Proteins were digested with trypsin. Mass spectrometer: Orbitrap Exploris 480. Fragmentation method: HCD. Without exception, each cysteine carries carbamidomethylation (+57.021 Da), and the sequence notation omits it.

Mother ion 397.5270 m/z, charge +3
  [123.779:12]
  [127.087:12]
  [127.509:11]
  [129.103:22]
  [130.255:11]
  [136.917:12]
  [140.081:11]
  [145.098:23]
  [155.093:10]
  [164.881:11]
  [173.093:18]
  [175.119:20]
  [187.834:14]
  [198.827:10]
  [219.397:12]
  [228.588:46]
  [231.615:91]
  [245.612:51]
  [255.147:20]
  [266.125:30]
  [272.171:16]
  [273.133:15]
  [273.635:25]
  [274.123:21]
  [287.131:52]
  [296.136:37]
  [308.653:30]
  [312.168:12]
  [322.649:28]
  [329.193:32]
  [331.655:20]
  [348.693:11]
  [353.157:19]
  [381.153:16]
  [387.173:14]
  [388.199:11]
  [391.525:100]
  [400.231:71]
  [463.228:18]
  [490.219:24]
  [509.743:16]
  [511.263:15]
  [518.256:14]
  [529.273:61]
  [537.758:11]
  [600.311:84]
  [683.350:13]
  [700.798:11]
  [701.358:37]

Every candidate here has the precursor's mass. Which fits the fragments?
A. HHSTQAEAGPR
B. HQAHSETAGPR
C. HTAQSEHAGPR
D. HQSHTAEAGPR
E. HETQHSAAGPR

Candidate D. The matched b and y ions number 8 for A, 6 for B, 4 for C, 14 for D and 4 for E.

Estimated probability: 99%
Ions assigned:
145.098  internal TA-28
173.093  internal TA
175.119  y1
245.612  b4^2
255.147  y2-17
266.125  b2
272.171  y2
287.131  b5-18^2
296.136  b5^2
312.168  y3-17
322.649  b6-18^2
329.193  y3
331.655  b6^2
353.157  b3
387.173  b7-18^2
391.525  parent-18^3
400.231  y4
463.228  y9^2
490.219  b4
511.263  y5-18
518.256  y10-18^2
529.273  y5
600.311  y6
683.350  y7-18
701.358  y7